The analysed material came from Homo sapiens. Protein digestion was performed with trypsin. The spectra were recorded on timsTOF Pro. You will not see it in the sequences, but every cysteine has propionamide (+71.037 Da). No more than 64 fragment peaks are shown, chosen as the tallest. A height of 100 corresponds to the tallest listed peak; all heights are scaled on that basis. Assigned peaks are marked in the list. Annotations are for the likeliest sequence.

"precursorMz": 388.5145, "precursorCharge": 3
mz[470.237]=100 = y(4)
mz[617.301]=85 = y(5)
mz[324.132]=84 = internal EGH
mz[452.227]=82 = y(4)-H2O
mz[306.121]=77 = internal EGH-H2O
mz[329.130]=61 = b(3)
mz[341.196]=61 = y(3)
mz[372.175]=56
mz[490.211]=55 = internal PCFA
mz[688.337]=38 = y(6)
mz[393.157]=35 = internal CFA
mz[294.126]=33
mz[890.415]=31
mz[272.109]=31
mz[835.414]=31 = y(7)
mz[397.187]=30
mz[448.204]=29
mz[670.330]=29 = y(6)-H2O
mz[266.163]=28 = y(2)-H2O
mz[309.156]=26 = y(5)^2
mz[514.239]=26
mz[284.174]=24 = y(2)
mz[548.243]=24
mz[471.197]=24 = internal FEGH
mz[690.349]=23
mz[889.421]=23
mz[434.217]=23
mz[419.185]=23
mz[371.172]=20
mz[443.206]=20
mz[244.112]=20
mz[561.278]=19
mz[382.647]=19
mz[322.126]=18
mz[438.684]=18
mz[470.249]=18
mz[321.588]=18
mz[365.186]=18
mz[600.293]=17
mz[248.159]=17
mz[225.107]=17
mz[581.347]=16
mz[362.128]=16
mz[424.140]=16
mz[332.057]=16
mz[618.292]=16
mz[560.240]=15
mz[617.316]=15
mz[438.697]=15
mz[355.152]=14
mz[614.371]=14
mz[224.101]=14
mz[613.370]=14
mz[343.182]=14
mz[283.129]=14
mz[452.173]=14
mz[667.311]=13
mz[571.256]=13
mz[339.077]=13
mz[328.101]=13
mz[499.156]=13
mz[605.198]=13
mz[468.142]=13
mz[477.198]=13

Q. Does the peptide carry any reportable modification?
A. No modification to report.

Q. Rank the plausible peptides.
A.
1) GPCFAFEGHK | 99%

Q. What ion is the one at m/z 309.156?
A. What appears at m/z 309.156 is y(5)^2, namely the last 5 residues (FEGHK), charge 2+.

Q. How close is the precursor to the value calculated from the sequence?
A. Theoretical m/z 388.5149; mass error -1.1 ppm.